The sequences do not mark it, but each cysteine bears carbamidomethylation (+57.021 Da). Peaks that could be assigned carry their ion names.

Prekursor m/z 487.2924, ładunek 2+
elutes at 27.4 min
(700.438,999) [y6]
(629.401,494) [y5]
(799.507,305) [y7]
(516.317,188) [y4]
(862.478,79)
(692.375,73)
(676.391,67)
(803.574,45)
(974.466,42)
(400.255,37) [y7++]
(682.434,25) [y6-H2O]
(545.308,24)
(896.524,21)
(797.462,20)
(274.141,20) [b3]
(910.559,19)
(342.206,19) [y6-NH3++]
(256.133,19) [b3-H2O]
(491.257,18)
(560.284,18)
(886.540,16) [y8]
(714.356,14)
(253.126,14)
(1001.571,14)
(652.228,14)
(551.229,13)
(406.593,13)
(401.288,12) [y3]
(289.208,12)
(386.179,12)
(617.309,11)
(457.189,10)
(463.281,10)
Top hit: SSVALDIIR
Match confidence: 0.99
Next best: none close
Modifications: none; Precursor mass error: +10.1 ppm; Observed mass: 972.570 Da

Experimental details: The sample was sourced from Phytophthora nicotianae. Recorded for this sample: material: zoospore flagella membrane fraction; time: zoospore stage; medium: V8 liquid medium, then 2% water agar for 7 days, zoospores released in water; extract: membrane-enriched (Mem-PER), SDS-PAGE gel band in-gel tryptic digest. Proteins were digested with trypsin. The experiment used timsTOF Pro as its mass spectrometer.